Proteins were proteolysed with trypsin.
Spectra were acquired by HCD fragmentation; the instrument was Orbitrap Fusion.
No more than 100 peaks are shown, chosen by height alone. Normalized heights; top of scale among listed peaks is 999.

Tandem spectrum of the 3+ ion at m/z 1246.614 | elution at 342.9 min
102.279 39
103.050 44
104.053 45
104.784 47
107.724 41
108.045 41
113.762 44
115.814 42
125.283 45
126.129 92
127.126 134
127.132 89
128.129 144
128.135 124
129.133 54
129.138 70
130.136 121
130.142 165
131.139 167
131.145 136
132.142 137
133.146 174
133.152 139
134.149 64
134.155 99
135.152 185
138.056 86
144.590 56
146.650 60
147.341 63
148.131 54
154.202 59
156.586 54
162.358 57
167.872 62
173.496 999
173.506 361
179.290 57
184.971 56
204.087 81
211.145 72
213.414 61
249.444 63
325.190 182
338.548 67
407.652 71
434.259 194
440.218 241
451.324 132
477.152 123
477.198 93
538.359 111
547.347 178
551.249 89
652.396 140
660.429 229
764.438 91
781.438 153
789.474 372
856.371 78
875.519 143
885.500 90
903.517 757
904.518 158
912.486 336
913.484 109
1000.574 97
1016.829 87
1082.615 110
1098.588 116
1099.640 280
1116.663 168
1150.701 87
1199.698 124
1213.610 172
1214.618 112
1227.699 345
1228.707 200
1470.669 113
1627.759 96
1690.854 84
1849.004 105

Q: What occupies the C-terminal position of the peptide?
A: K, lysine.

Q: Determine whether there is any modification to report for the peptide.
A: Yes; a TMTpro tag on the N-terminus, carbamidomethylation on C18 and a TMTpro tag on K27.

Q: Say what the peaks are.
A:
451.324 y1
538.359 y2
652.396 y3
781.438 y4
912.486 y5
1098.588 y7
1213.610 y8
434.259 b1
547.347 b2
660.429 b3
789.474 b4
903.517 b5
1000.574 b6
1099.640 b7
1227.699 b8
885.500 b5-H2O
1082.615 b7-NH3
875.519 a5
1199.698 a8
211.145 int(PI)
325.190 int(PVQ)
440.218 int(ENPV)
104.053 immonium M
126.129 reporter
127.126 reporter
127.132 reporter
128.129 reporter
128.135 reporter
129.133 reporter
129.138 reporter
130.136 reporter
130.142 reporter
131.139 reporter
131.145 reporter
132.142 reporter
133.146 reporter
133.152 reporter
134.149 reporter
134.155 reporter
135.152 reporter
904.518 b5 13C
913.484 y5 13C
1214.618 y8 13C
1228.707 b8 13C

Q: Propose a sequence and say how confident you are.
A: [TMTpro]-ELLENPVQPINDMSYFGC[Carbamidomethyl]LDSVMENSK[TMTpro] (almost certain)

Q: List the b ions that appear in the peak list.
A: b1, b2, b3, b4, b5, b6, b7 and b8.

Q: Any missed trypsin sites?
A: No site was missed.

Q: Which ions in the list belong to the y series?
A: y1, y2, y3, y4, y5, y7 and y8.